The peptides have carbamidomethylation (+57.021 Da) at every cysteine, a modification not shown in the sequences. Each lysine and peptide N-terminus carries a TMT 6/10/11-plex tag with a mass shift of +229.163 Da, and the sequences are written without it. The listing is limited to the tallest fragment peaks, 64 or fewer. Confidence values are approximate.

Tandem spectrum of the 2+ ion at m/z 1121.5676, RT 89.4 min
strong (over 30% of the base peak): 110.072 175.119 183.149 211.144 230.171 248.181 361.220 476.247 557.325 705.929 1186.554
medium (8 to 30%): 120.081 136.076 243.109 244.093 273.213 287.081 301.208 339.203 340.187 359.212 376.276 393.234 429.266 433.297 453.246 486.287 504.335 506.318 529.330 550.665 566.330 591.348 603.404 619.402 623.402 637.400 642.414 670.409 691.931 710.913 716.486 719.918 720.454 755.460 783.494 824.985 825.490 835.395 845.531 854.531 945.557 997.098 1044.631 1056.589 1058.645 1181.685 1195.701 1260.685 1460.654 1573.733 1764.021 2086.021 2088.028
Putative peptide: AQGAILASDGFFPFDDSVR
Assignment confidence: 0.99
Modifications: only the fixed ones; Theoretical neutral mass: 2241.1269 Da; Precursor mass error: -2.8 ppm; Matched intensity: 37%; Backbone bonds with an ion: 13 of 18; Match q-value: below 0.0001; Residues the ladder does not order: S8-D9, G10-F11, P13-D15, S17-V18
Interpreted peaks:
175.119 y1
361.220 y3
476.247 y4
835.395 y7
1186.554 y10
301.208 b1
429.266 b2
486.287 b3
557.325 b4
670.409 b5
783.494 b6
854.531 b7
1056.589 b9
1260.685 b11
273.213 a1
529.330 a4
642.414 a5
120.081 immonium F
230.171 tag ion

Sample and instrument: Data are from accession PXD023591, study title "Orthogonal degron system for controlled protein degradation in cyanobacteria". The sample was taken from Synechococcus elongatus PCC 7942 = FACHB-805. Experimental condition: strain: PCC 7942; method: TMT labelling, nanoLC-MS/MS Q Exactive HF-X, HCD DDA; mixed conditions: uninduced, 2 h induced, 4 h induced degron system (3 replicates each). The proteins were cleaved with trypsin.